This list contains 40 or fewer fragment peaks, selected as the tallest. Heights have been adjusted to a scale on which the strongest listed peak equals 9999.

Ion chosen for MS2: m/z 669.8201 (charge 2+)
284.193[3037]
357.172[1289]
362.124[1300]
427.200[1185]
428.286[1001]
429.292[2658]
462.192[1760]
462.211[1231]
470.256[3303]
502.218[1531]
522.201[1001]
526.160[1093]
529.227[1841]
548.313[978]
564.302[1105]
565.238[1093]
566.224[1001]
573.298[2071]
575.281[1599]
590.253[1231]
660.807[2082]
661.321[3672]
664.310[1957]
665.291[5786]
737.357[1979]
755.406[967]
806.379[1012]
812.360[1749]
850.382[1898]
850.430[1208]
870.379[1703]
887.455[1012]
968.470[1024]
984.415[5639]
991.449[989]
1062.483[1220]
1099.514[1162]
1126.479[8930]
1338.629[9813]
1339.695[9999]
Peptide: IVAADGFVEM(+15.99)DR
P(correct): 99%
Chemical formula: C57H91N15O20S | Theoretical neutral mass: 1337.6286 Da | Mass error: -2.2 ppm | Share of listed intensity explained: 51% | Cleavages seen: 7 of 11 | Precursor neutral mass: 1337.626 Da | Order not fixed by the main ion series: I1-V2, E9-R12
Fragment assignments:
284.193: b3
470.256: b5
566.224: y4
660.807: precursor-H2O++
661.321: precursor-NH3++
665.291: y5
755.406: b8-H2O
812.360: y6
984.415: y8
991.449: y9-CH4SO
1062.483: y10-CH4SO
1126.479: y10
1338.629: precursor

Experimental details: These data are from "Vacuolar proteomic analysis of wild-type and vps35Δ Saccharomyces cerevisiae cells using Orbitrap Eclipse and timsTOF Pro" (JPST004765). The sample was prepared from Saccharomyces cerevisiae. Recorded for this sample: strain: BY4741; material: isolated vacuoles; genotype: wild type; time: stationary phase. The proteins had been digested by trypsin.